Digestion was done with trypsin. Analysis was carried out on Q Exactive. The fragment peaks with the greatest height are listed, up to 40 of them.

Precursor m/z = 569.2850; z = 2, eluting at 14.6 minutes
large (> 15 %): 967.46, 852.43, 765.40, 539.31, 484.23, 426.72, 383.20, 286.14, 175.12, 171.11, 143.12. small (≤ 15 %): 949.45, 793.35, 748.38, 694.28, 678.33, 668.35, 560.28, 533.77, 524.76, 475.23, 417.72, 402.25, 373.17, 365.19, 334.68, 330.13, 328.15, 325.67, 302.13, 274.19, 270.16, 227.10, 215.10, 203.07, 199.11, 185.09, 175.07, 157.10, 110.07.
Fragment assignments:
- y1, 175.12
- y2, 274.19
- y3, 402.25
- y4, 539.31
- y5, 668.35
- y5++, 334.68
- y6, 765.40
- y6++, 383.20
- y7, 852.43
- y7++, 426.72
- y8, 967.46
- y8++, 484.23
- y9++, 533.77
- b2, 171.11
- b3, 286.14
- b4, 373.17
- y5-H2O++, 325.67
- y6-NH3, 748.38
- y7-H2O++, 417.72
- y8-H2O, 949.45
- y8-H2O++, 475.23
- y9-H2O++, 524.76
- a2, 143.12
- parent-H2O++, 560.28
- int. SP-CO, 157.10
- int. DS-CO, 175.07
- int. SP, 185.09
- int. PE-CO, 199.11
- int. DS, 203.07
- int. VD, 215.10
- int. PE, 227.10
- int. VDS, 302.13
- int. HQV, 365.19
- H immonium, 110.07
Ranked matches:
* AVDSPEHQVR | 0.99
Modifications: none
Chemical formula: C47H76N16O17
Calculated monoisotopic mass: 1136.5574 Da
Mass error: -1.7 ppm
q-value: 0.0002